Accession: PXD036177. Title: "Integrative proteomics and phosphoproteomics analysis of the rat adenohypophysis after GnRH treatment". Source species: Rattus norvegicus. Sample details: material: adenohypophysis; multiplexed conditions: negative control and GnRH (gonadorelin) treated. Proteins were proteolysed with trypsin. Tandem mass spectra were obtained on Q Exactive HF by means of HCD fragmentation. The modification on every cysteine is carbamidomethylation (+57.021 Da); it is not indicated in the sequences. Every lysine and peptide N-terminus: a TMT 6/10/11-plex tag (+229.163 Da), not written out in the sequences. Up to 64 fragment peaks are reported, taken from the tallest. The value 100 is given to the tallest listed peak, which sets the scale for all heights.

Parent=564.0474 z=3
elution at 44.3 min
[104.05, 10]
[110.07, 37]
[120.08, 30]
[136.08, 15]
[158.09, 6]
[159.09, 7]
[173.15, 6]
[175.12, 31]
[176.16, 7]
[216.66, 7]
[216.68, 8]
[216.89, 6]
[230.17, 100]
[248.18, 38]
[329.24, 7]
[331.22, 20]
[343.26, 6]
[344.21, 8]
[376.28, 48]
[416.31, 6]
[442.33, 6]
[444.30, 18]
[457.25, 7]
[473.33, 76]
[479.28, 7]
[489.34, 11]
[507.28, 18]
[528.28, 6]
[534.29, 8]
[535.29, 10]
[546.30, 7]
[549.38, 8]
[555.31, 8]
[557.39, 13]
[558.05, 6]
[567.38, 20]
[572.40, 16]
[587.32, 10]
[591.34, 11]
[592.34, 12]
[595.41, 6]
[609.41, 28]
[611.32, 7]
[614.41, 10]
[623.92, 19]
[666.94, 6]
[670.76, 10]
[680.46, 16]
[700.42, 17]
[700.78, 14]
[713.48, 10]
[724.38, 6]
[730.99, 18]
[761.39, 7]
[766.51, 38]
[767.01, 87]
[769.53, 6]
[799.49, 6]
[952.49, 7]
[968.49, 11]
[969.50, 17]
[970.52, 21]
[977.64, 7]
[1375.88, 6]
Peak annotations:
- y1 +K, 376.28
- y2 +P, 473.33
- y4^2 +FK, 489.34
- y6^2 +GV, 567.38
- y7^2 +I, 623.92
- y8^2 +I, 680.46
- b1 +T, 331.22
- b2 +I, 444.30
- b3 +I, 557.39
- b4 +G, 614.41
- b5 +V, 713.48
- b7^2 +FK, 609.41
- a2, 416.31
- parent-H2O^3, 558.05
- imm F, 120.08
- whole tag, 230.17
Leading candidate: TIIGVFKPK
Confidence: 0.99
Lower-ranked matches: -
Modifications: only the fixed ones
Chemical formula: C73[13C]12H143N14[15N]3O17
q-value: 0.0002
Protein's organism: Rattus norvegicus
Order not fixed by the main ion series: F6-K7